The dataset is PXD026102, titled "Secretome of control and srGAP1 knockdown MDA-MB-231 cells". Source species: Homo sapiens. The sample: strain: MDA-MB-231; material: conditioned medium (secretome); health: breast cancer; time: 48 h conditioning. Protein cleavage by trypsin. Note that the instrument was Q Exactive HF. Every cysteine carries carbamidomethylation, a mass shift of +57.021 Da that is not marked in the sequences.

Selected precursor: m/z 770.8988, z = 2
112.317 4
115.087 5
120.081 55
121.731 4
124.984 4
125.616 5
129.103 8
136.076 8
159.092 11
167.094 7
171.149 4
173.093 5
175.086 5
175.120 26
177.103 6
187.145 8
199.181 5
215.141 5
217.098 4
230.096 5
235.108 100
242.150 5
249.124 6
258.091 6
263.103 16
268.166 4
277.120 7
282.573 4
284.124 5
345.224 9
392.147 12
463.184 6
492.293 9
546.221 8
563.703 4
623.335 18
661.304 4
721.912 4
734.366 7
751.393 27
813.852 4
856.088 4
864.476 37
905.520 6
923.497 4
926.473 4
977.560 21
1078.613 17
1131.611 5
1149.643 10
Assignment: DFEATLLQMFGLR (0.99)
Mods: none | Molecular formula: C70H109N17O20S | Precursor mass error: +4.9 ppm | Explained intensity: 74% | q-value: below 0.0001 | From protein: Bone morphogenetic protein 4 (BMP4, P12644) | Precursor neutral mass: 1539.783 Da | Order taken from the database: D1-F2, G11-L12
Peak labels:
y1	175.120
y3	345.224
y4	492.293
y5	623.335
y6	751.393
y7	864.476
y8	977.560
y9	1078.613
y10	1149.643
b2	263.103
b3	392.147
b4	463.184
y6-NH3	734.366
b5-H2O	546.221
a2	235.108
int(AT)	173.093
int(TL-CO)	187.145
int(TL)	215.141
int(LQ)	242.150
int(FE-CO)	249.124
int(FE)	277.120
immonium F	120.081